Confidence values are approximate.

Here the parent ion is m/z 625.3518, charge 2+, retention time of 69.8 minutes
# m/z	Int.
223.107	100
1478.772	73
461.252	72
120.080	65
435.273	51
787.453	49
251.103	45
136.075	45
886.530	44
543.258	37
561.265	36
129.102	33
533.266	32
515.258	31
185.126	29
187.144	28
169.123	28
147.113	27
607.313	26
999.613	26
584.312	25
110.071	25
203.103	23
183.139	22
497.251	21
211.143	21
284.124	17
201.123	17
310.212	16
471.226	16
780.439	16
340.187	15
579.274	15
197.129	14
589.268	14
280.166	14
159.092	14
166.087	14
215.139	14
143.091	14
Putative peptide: SYLVDLEGLLK (0.90)
Elemental formula: C58H96N12O18; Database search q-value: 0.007; Measured neutral mass: 1248.689 Da
What each peak is:
  147.113 y1
  787.453 y7
  886.530 y8
  999.613 y9
  251.103 b2
  129.102 y1-18
  223.107 a2
  136.075 Imm-Y

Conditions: Digested with trypsin.